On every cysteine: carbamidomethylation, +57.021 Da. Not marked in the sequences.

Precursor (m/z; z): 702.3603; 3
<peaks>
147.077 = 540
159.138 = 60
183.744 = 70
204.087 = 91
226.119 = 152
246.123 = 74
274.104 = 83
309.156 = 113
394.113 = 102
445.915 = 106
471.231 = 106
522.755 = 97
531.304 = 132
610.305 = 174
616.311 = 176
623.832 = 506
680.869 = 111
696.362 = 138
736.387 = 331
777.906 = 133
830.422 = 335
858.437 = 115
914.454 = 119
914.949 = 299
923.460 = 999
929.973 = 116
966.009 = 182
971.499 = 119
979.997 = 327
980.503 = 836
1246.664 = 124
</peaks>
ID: ADQRKGVKYEAPQTTDGLAG, strong
Modifications: none | Chemical formula: C89H145N27O32 | Precursor error: +2.0 ppm | Explained intensity: 56% | Protein match: Target of Myb1 membrane trafficking protein (Tom1, O88746) | Neutral mass: 2104.059 Da
Peak annotations: b17++ = 923.460 | y2 = 147.077 | b11++ = 623.832 | b13++ = 736.387 | b18++ = 979.997 | b17-NH3++ = 914.949 | int(PQ) = 226.119 | prec-H2O+++ = 696.362 | b14-H2O++ = 777.906 | b11 = 1246.664 | b17-H2O++ = 914.454 | b4 = 471.231 | int(TDG) = 274.104

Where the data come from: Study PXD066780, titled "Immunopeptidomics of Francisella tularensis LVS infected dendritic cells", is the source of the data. Digestion protocol: none (no protease). Acquired on Q Exactive.